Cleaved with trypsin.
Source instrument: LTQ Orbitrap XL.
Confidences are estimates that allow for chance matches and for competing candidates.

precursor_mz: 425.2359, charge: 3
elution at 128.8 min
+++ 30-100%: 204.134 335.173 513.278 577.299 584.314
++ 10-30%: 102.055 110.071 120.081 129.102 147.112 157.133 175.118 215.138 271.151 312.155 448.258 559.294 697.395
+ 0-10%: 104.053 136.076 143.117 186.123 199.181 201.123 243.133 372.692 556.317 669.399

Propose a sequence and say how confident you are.
NRIEALELMGK 99%

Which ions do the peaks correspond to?
imm E (102.055), imm M (104.053), y1-H2O (129.102), y1 (147.112), y2-H2O (186.123), y2 (204.134), internal-IE-CO (215.138), internal-IE (243.133), b2 (271.151), y3 (335.173), y4 (448.258), b4 (513.278), a5 (556.317), y5-H2O (559.294), y5 (577.299), b5 (584.314), a6 (669.399), b6 (697.395)

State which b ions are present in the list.
b2, b4, b5 and b6.

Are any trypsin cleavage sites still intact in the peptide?
The peptide has 1, after R2.

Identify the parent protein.
Uncharacterized protein (PP_3106, Q88I93), residues 289 to 299.